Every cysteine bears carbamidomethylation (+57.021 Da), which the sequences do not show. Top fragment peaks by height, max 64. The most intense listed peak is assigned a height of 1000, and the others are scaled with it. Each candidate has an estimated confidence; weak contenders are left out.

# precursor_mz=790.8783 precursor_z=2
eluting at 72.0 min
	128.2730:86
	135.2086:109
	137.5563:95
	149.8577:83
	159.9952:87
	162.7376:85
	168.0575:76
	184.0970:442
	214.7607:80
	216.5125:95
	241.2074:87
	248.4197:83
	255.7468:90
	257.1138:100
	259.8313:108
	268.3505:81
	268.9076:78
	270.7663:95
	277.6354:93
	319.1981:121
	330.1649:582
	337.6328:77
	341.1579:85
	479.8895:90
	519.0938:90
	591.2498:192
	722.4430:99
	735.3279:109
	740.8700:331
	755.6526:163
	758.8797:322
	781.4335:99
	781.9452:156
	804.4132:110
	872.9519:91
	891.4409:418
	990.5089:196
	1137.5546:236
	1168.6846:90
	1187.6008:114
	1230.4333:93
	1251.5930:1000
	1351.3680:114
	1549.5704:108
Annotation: 319.20 -> y3 | 804.41 -> y7 | 891.44 -> y8 | 990.51 -> y9 | 1137.55 -> y10 | 1251.59 -> y11 | 330.16 -> b2 | 591.25 -> b4 | 1187.60 -> y11-CH4SO | 758.88 -> p-CH4SO++
Top hit: TK(succ)NM(ox)VSDIQEATK
Est. probability: 99%
Lower-ranked matches: none
Mods: succinylation on K2 and oxidation on M4
Chemical formula: C64H109N17O27S
Theoretical neutral mass: 1579.7400 Da
Precursor mass error: +1.3 ppm
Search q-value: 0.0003
Protein match: Alcohol dehydrogenase 3, mitochondrial (ADH3, P07246)
Position in protein: 252-264
Species: Saccharomyces cerevisiae
Observed mass: 1579.742 Da

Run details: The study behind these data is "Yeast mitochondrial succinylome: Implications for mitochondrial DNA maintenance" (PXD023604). The sample was prepared from Saccharomyces cerevisiae. The study maps lysine succinylation of proteins in purified mitochondria of Saccharomyces cerevisiae. Mitoplasts from wild type and an LSC1 deletion strain (succinyl-CoA ligase subunit) were analysed in biological triplicates, with anti-succinyllysine enrichment and a protein background aliquot. Proteins were subjected to digestion with trypsin. Acquired on LTQ Orbitrap Elite with HCD.